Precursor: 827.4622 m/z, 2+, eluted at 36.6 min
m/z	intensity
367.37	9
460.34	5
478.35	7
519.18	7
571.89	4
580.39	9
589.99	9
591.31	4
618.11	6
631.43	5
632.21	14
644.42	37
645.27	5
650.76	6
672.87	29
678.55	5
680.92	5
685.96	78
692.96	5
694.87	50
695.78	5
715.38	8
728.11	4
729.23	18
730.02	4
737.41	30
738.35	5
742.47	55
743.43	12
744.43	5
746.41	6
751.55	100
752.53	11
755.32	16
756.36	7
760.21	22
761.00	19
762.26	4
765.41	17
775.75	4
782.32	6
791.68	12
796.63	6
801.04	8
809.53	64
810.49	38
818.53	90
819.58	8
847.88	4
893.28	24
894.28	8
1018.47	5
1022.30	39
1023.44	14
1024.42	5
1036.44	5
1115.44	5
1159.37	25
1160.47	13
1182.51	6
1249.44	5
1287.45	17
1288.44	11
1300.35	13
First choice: LR(+6)ENVFQEHQTLK(+6)
Confidence: 99%
PTMs: a heavy SILAC label on R2 and a heavy SILAC label on K13; Elemental formula: C60[13C]12H116N22O22; Monoisotopic mass: 1652.9037 Da; Explained intensity: 44%
Peak annotations: 519.18 [b4] | 580.39 [b9++] | 618.11 [b5] | 632.21 [y5] | 644.42 [b10++] | 694.87 [b11++] | 751.55 [b12++] | 818.53 [parent-H2O++] | 893.28 [b7] | 894.28 [b7 isotope] | 1018.47 [y8-H2O] | 1022.30 [b8] | 1023.44 [b8 isotope] | 1036.44 [y8] | 1159.37 [b9] | 1160.47 [b9 isotope] | 1249.44 [y10] | 1287.45 [b10] | 1288.44 [b10 isotope]

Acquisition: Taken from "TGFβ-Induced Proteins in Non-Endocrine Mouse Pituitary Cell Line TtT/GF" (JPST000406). Sample from Mus musculus. Sample details: strain: TtT/GF; material: cultured cells; silac mix: vehicle (light) and SB431542 TGFβ receptor I inhibitor (heavy); fraction: fraction 15. Protein digestion was performed with trypsin. The experiment used LTQ Orbitrap as its mass spectrometer. Fragment masses are of low resolution, good to about 0.5 m/z.